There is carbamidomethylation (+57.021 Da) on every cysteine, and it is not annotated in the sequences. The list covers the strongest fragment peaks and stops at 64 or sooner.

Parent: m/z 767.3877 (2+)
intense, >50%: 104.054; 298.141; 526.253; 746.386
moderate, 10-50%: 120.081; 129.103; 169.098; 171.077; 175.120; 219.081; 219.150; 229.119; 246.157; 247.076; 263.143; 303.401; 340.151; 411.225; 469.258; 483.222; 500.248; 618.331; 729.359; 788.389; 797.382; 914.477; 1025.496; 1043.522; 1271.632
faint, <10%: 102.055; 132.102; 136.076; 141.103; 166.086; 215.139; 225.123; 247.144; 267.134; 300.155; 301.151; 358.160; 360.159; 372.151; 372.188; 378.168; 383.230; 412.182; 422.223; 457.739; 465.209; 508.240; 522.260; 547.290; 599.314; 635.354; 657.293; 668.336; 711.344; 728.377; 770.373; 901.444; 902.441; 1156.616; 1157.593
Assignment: FVKGDAQPAEIDML (prob. 99%)
Elemental formula: C68H108N16O22S
Monoisotopic mass: 1532.7545 Da
Measured neutral mass: 1532.761 Da
Fragment matches: [(132.102, "y1"), (263.143, "y2"), (378.168, "y3"), (788.389, "y7"), (247.144, "b2"), (547.290, "b5"), (618.331, "b6"), (746.386, "b7"), (422.223, "b8^2"), (914.477, "b9"), (457.739, "b9^2"), (1043.522, "b10"), (522.260, "b10^2"), (1156.616, "b11"), (1271.632, "b12"), (360.159, "y3-H2O"), (770.373, "y7-H2O"), (728.377, "b7-H2O"), (729.359, "b7-NH3"), (1025.496, "b10-H2O"), (219.150, "a2"), (141.103, "internal PA-CO"), (169.098, "internal PA"), (219.081, "internal DM-CO"), (229.119, "internal ID"), (247.076, "internal DM"), (298.141, "internal PAE"), (301.151, "internal KGD"), (340.151, "internal EID-H2O"), (358.160, "internal EID"), (372.151, "internal GDAQ"), (372.188, "internal KGDA"), (411.225, "internal PAEI"), (412.182, "internal DAQP"), (526.253, "internal PAEID"), (657.293, "internal PAEIDM"), (102.055, "imm(E)"), (104.054, "imm(M)"), (120.081, "imm(F)")]

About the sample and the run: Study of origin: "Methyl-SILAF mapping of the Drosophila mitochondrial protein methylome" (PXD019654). Sample source (organism): Drosophila melanogaster. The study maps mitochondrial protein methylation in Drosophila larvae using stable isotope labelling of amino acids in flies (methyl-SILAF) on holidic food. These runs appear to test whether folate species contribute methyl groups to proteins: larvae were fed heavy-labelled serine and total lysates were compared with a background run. Cleaved with trypsin. MS/MS fragmentation: HCD.